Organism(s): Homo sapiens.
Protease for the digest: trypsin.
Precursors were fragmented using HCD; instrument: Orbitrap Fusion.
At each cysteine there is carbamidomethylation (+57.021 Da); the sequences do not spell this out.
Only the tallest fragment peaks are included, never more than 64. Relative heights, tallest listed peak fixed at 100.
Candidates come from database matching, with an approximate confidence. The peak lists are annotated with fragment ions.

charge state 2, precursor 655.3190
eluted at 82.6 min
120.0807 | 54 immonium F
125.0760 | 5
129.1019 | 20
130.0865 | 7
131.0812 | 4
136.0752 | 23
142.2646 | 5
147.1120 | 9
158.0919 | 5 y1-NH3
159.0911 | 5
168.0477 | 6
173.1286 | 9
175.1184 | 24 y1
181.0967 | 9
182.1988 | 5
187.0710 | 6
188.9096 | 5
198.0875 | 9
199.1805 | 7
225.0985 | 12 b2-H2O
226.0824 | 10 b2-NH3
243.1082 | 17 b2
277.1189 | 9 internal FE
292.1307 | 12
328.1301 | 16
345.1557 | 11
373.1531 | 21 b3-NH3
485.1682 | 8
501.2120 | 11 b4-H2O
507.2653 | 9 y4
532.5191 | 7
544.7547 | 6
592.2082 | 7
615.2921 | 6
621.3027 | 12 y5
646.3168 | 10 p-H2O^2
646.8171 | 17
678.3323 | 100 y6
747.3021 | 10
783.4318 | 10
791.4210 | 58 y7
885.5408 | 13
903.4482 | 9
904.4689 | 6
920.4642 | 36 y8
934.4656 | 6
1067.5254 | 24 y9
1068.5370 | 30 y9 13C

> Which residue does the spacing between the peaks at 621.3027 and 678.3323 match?
The distance between the peaks is 57.0296, which fits the residue mass of glycine (G), 57.0215.

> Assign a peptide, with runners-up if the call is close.
QNFEIGNNFAR
How sure: near certain

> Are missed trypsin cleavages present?
None.